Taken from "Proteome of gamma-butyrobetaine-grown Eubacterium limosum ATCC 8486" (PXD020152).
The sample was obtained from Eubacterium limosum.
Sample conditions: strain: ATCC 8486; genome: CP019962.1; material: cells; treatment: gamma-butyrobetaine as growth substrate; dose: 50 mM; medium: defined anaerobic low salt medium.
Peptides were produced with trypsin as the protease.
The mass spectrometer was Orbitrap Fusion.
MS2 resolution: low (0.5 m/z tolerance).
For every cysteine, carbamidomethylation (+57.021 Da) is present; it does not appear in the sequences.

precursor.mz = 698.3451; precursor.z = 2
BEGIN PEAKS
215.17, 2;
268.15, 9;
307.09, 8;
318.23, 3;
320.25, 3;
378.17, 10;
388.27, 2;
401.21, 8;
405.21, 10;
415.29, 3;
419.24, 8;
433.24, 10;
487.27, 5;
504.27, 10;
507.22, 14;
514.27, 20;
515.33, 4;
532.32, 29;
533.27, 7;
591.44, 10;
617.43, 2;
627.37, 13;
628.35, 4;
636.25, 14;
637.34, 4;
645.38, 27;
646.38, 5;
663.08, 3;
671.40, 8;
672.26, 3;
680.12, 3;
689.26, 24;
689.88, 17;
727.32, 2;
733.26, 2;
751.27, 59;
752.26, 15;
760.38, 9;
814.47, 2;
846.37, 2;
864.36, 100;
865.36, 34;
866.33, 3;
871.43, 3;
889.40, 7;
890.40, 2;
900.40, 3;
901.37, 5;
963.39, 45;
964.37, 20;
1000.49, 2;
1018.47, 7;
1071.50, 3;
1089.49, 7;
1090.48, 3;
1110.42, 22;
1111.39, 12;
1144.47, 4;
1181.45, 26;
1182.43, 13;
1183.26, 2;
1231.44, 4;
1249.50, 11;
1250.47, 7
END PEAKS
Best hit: LTAFVIDEEACK
Assignment confidence: 0.99
PTMs: only the fixed ones
Calculated mass: 1394.6752 Da
Mass error: +0.3 ppm
Share of listed intensity explained: 88%
Bonds covered: 10 of 11
Neutral mass: 1394.676 Da
Order not fixed by the main ion series: L1-T2
Interpreted peaks:
y2: 307.09
y3: 378.17
y4: 507.22
y5: 636.25
y6: 751.27
y7: 864.36
y8: 963.39
y9: 1110.42
y10: 1181.45
y10++: 591.44
b2: 215.17
b4: 433.24
b5: 532.32
b6: 645.38
b7: 760.38
b8: 889.40
b9: 1018.47
b10: 1089.49
b11: 1249.50
y6-H2O: 733.26
y7-H2O: 846.37
b3-H2O: 268.15
b4-H2O: 415.29
b5-H2O: 514.27
b6-H2O: 627.37
b8-H2O: 871.43
b9-H2O: 1000.49
b10-H2O: 1071.50
a4: 405.21
a5: 504.27
a6: 617.43
prec-H2O++: 689.26
b5-H2O 13C: 515.33
b5 13C: 533.27
b6-H2O 13C: 628.35
y5 13C: 637.34
b6 13C: 646.38
y6 13C: 752.26
y7 13C: 865.36
b8 13C: 890.40
y8 13C: 964.37
b10 13C: 1090.48
y9 13C: 1111.39
y10 13C: 1182.43
b11 13C: 1250.47